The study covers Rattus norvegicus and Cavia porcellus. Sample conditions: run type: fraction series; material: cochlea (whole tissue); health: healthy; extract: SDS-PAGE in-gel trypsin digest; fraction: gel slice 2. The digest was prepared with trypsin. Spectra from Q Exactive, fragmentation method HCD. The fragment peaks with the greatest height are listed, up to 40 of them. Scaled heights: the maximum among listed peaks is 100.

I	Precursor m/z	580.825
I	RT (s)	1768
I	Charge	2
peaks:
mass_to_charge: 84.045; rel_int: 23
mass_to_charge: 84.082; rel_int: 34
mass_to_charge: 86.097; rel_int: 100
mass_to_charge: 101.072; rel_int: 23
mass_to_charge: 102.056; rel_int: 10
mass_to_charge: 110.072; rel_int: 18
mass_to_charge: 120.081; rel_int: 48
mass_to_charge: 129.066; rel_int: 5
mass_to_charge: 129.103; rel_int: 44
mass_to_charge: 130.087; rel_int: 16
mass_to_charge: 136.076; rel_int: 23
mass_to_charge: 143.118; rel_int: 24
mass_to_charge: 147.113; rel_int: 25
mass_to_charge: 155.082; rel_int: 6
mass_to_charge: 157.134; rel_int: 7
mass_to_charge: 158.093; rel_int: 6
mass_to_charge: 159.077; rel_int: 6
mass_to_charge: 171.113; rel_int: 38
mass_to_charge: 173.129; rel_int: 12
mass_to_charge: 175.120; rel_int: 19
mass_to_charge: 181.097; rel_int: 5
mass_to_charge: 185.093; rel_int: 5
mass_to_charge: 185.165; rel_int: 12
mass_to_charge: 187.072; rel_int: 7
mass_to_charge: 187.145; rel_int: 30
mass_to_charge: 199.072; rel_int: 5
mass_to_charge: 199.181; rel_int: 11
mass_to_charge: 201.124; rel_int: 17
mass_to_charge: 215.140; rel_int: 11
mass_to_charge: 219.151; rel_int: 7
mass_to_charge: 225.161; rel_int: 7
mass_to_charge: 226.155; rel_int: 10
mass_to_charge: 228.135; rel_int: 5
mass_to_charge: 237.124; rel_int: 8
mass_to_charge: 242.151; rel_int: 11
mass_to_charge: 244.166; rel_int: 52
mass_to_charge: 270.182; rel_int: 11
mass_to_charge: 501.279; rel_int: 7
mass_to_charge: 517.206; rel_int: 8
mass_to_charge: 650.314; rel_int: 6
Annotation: y1 = 147.113, y2 = 244.166, y6 = 650.314, b2 = 171.113, b3 = 270.182, y1-H2O = 129.103, y1-NH3 = 130.087, y2-H2O = 226.155, a2 = 143.118, internal-IQ = 242.151, Imm-Q-NH3 = 84.045, Imm-K-NH3 = 84.082, Imm-L/I = 86.097, Imm-Q = 101.072, Imm-F = 120.081
Proposed sequence: VAVIQFSGDPK (confidence 0.99)
Share of listed intensity explained: 64%
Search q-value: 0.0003
Organism: Cavia porcellus
Precursor neutral mass: 1159.635 Da